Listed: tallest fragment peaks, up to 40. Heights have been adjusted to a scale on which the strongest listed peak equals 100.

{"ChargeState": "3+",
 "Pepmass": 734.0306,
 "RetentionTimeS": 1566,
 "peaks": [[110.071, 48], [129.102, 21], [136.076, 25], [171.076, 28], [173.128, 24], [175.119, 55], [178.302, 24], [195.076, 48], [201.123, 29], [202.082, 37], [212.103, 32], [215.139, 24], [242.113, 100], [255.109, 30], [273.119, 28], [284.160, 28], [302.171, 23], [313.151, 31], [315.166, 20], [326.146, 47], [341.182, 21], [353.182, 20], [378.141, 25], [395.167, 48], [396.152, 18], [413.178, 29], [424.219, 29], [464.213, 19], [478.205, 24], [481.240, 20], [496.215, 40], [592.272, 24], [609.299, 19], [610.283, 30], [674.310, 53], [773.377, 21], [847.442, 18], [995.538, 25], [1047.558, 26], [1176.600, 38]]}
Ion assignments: 175.119 [y1+ +R]; 995.538 [y9+]; 674.310 [b6+]; 773.377 [b7+ +V]; 110.071 [Imm-H]
ID: RTDSVDVM[Oxidation]DAVGSNIVVNHR [60%]; or none of these [40%]
Precursor neutral mass: 2199.070 Da

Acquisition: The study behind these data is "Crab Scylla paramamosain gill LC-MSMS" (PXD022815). The sample derives from Scylla paramamosain. Digestion protease: trypsin. Measured on Orbitrap Fusion Lumos (HCD).